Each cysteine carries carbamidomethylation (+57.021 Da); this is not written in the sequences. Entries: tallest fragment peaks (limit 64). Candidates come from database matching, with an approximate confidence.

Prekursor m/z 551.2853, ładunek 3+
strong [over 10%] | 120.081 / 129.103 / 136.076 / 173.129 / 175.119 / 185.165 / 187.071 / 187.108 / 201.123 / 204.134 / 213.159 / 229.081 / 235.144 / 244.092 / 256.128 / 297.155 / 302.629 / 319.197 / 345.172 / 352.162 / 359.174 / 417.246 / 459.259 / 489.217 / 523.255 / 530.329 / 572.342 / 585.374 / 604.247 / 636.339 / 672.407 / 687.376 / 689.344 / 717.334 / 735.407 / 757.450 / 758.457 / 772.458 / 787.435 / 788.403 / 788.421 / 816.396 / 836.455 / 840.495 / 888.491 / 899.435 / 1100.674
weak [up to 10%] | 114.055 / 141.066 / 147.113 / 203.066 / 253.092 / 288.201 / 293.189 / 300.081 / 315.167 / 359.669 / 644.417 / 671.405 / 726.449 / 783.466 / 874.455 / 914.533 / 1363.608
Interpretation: DVHHDLVTVLGM(ox)TAK
Conf.: very high, 99%
Modified residues: oxidation on M12
Theoretical neutral mass: 1650.8399 Da
Share of listed intensity explained: 54%
Protein match: Major facilitator superfamily (MFS) profile domain-containing protein (SMACR_08346, A0A8S8ZNA1)
Position in protein: 96-110
Taxon: Sordaria macrospora
Observed mass: 1650.834 Da
Fragment ions: [(147.113, "y1"), (319.197, "y3"), (523.255, "y5"), (636.339, "y6"), (735.407, "y7"), (836.455, "y8"), (352.162, "b3"), (489.217, "b4"), (604.247, "b5"), (302.629, "b5++"), (717.334, "b6"), (359.174, "b6++"), (816.396, "b7"), (129.103, "y1-H2O"), (201.123, "y2-NH3"), (572.342, "y6-CH4SO"), (671.405, "y7-CH4SO"), (772.458, "y8-CH4SO"), (459.259, "y9-H2O++"), (899.435, "b8-H2O"), (187.108, "a2"), (788.403, "a7"), (185.165, "LV-CO internal"), (213.159, "LV internal"), (253.092, "HD internal")]

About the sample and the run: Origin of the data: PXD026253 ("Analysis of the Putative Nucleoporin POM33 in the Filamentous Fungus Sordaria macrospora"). The biological source of the sample is Sordaria macrospora. Conditions of this sample: material: mycelium; medium: biomalt maize medium (BMM), liquid; time: 3 days growth; extract: anti-TagRFP-T pulldown, in-gel tryptic digest. Proteins were subjected to digestion with trypsin. MS used: Q Exactive HF. These are deconvoluted peaks, so an ion of higher charge, the precursor included, can appear at its 1+ m/z.